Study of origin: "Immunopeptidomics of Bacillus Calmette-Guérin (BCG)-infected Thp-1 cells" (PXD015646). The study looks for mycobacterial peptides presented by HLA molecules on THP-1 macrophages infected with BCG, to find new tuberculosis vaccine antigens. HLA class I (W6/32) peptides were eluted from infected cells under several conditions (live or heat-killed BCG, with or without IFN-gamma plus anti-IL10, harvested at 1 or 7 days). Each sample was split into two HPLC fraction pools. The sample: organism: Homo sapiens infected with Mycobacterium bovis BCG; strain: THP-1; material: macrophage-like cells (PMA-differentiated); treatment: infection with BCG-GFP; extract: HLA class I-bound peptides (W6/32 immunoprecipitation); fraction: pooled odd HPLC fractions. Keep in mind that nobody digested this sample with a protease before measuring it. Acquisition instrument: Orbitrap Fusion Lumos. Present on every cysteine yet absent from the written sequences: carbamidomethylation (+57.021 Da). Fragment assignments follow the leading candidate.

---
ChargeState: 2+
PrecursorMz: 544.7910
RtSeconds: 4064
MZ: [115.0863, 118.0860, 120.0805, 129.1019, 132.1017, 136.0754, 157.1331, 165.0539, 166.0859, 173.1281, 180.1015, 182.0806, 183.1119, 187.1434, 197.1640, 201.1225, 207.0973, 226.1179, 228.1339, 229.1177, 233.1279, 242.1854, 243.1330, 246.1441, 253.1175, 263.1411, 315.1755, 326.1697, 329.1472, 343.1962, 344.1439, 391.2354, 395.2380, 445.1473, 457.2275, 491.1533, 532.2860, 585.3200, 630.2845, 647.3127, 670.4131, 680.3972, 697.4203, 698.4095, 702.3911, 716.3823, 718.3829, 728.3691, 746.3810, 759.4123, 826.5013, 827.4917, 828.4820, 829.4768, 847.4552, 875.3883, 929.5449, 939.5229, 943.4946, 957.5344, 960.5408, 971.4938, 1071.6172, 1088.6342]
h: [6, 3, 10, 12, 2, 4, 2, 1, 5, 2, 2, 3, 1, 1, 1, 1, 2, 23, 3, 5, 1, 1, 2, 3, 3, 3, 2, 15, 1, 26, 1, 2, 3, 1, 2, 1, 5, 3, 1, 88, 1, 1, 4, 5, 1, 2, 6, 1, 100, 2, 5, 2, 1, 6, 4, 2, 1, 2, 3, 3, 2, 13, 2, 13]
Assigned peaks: 118.09: y1 +V, 246.14: y2 +Q, 343.20: y3 +P, 532.29: b4, 647.31: b5 +D, 746.38: b6 +V, 971.49: b8 +PQ, 228.13: y2-H2O, 229.12: y2-NH3, 326.17: y3-NH3, 630.28: b5-NH3, 728.37: b6-H2O, 718.38: a6, 943.49: a8, 226.12: int PQ, 120.08: imm F
Candidate peptides:
1) RLFDDVPQV (99%)
Formula: C49H77N13O15; Precursor error: +1.1 ppm; Bond coverage: 5 of 8; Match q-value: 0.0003; Protein match: Dynein axonemal assembly factor 5 (DNAAF5, Q86Y56); Neutral mass: 1087.567 Da; Order not fixed by the main ion series: R1-D4
Another precursor seems to contribute: KLLDDIKML (2+), giving 132.10: y1, 242.19: b2, 263.14: y2, 391.24: y3, 585.32: b5, 698.41: b6, 826.50: b7, 847.46: y7, 957.53: b8, 960.54: y8